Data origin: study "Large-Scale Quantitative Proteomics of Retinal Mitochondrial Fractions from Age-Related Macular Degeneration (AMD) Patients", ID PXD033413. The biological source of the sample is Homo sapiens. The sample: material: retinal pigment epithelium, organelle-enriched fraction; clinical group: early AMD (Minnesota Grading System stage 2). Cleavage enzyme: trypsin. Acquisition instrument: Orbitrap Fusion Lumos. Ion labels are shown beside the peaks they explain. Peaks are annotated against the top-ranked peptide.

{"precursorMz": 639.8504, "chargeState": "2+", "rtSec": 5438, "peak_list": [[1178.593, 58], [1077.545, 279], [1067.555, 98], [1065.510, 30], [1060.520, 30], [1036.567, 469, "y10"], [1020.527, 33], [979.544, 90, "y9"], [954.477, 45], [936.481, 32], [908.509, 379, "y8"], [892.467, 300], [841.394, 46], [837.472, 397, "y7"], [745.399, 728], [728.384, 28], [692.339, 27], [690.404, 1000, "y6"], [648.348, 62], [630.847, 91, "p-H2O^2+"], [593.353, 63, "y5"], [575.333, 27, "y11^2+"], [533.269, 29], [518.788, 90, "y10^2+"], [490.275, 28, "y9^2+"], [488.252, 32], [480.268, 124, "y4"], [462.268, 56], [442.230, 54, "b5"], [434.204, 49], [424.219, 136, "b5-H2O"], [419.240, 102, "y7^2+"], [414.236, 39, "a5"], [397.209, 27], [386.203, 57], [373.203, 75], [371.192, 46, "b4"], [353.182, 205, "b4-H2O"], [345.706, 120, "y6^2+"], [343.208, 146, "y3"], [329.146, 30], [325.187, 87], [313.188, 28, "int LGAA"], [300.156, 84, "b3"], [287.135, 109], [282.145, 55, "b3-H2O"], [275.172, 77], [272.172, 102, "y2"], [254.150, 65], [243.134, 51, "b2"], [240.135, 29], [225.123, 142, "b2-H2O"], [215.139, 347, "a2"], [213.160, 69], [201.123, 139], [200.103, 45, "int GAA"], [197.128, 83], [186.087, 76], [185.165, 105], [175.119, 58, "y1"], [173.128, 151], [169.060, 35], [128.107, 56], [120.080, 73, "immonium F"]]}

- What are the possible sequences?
  1. ELGAAFPLHAPR | very strong

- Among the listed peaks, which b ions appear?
  b2, b3, b4 and b5.